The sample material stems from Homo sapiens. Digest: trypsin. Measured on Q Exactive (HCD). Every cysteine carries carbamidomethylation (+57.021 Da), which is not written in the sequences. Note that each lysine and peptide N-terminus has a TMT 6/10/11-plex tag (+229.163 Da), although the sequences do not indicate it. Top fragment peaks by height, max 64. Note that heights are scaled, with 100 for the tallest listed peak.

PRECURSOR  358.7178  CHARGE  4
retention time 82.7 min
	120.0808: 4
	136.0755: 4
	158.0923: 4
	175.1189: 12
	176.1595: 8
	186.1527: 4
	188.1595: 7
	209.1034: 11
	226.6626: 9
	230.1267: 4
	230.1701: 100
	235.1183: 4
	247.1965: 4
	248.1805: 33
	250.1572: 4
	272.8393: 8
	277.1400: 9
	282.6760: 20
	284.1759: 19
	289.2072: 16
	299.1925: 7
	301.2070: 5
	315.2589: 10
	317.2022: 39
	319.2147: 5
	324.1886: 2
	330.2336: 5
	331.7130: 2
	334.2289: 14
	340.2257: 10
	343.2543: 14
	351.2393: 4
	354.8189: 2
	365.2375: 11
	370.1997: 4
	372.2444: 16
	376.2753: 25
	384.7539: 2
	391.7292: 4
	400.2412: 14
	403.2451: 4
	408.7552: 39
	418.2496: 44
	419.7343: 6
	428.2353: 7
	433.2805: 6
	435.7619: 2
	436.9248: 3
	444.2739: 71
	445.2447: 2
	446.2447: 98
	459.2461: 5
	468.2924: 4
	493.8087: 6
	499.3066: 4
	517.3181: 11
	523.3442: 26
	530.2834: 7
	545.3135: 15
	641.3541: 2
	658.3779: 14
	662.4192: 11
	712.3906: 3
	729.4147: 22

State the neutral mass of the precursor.
1430.842 Da, i.e. (m/z − 1.00728) × 4.

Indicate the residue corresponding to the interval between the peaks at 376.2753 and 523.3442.
The interval measures 147.0689 and matches phenylalanine (F), residue mass 147.0684.

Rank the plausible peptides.
SEVAHRFK
Posterior probability: 99%

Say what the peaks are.
376.28 -> y1 +K | 523.34 -> y2 +F | 340.23 -> y3²⁺ +R | 408.76 -> y4²⁺ +H | 272.84 -> y4³⁺ | 444.27 -> y5²⁺ +A | 493.81 -> y6²⁺ +V | 317.20 -> b1 +S | 446.24 -> b2 +E | 545.31 -> b3 +V | 662.42 -> y3-NH3 | 331.71 -> y3-NH3²⁺ | 400.24 -> y4-NH3²⁺ | 435.76 -> y5-NH3²⁺ | 428.24 -> b2-H2O | 289.21 -> a1 | 418.25 -> a2 | 517.32 -> a3 | 209.10 -> int(AH) | 120.08 -> imm F | 230.17 -> intact tag

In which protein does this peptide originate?
Albumin (ALB, P02768), residues 29 to 36.